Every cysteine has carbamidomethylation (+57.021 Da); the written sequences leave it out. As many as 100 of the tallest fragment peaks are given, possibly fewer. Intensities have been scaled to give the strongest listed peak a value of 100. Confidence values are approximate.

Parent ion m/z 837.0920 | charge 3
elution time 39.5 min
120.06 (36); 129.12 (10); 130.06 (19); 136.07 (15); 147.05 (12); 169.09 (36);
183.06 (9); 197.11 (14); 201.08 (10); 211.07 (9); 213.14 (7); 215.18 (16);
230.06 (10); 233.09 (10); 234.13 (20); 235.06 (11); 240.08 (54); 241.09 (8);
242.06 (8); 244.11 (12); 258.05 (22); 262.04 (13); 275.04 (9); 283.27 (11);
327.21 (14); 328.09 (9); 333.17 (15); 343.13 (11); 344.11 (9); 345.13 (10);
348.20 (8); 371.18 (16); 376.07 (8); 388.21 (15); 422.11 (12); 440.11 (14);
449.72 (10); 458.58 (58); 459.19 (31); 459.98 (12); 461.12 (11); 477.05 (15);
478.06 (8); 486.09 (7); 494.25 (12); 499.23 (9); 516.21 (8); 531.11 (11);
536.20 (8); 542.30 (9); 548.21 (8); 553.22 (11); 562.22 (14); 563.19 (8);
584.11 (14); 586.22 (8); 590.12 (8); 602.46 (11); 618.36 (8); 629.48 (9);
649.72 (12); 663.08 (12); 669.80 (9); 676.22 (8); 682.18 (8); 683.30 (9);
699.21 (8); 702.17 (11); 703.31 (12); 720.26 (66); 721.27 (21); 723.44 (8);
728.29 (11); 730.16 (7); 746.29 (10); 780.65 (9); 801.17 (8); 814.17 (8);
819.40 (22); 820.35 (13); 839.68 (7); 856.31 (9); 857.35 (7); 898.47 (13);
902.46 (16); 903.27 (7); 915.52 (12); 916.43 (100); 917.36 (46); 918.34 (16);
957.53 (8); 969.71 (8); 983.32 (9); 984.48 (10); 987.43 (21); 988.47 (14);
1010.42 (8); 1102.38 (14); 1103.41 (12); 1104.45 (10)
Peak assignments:
147.05 y1 +K
234.13 y2 +S
333.17 y3 +V
562.22 y5 +TQ
720.26 y7 +GT
819.40 y8 +V
916.43 y9 +P
458.58 y9(2+)
987.43 y10 +A
494.25 y10(2+)
1102.38 y11 +D
258.05 b3 +GTV
371.18 b4 +I
699.21 b7 +SLQ
130.06 y1-NH3
703.31 y7-NH3
898.47 y9-H2O
240.08 b3-H2O
553.22 b6-H2O
230.06 a3
343.13 a4
120.06 F immonium
721.27 y7 isotope
820.35 y8 isotope
917.36 y9 isotope
988.47 y10 isotope
1103.41 y11 isotope
Peptide call: GTVISLQSFLCNSDAPVGTTQVSK (prob. 99%)
Modified residues: only the fixed ones; Molecular formula: C107H177N29O38S; Error: +0.5 ppm; Intensity explained: 46%; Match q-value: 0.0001; Protein: Eukaryotic initiation factor 4B (eIF4B, Q7PLL3); Location: 13-36; Organism: Drosophila melanogaster; Precursor neutral mass: 2508.254 Da

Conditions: Organisms in this study: Drosophila melanogaster and Homo sapiens. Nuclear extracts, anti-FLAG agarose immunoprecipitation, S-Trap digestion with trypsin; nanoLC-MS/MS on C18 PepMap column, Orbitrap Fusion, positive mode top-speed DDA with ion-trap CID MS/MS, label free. Experimental condition: strain: S2. The enzyme used for digestion was trypsin. The measurements were made on Orbitrap Fusion. Expect fragment mass errors of up to 0.5 m/z.